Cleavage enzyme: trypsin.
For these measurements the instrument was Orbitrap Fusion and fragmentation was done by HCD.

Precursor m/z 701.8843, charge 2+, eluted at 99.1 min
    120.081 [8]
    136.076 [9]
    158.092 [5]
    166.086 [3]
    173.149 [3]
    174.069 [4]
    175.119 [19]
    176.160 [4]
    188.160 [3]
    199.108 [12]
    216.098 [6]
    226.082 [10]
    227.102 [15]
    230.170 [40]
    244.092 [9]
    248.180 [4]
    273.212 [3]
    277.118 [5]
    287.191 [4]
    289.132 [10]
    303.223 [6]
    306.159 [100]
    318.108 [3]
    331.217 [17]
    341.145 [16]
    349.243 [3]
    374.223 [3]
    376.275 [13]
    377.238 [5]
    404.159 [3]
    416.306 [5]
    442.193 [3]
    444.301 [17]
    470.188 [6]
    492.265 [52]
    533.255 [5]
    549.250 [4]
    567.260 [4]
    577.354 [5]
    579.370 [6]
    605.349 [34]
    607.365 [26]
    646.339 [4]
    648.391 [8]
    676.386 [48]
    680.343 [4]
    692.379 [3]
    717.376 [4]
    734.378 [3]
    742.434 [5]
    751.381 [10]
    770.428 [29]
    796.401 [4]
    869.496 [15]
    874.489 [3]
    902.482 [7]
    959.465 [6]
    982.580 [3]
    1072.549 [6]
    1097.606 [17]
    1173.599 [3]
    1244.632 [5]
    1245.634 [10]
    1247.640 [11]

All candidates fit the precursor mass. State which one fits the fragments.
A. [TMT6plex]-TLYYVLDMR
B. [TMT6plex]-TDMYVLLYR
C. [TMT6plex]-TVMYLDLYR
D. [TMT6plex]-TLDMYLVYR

A
Matched b and y ions by option: 12 for A, 3 for B, 3 for C and 5 for D.

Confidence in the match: 99%
Ions assigned: 175.119 y1; 306.159 y2; 796.401 y6; 959.465 y7; 1072.549 y8; 331.217 b1; 444.301 b2; 607.365 b3; 770.428 b4; 869.496 b5; 982.580 b6; 1097.606 b7; 158.092 y1-NH3; 289.132 y2-NH3; 404.159 y3-NH3; 303.223 a1; 416.306 a2; 579.370 a3; 742.434 a4; 136.076 imm(Y); 230.170 intact tag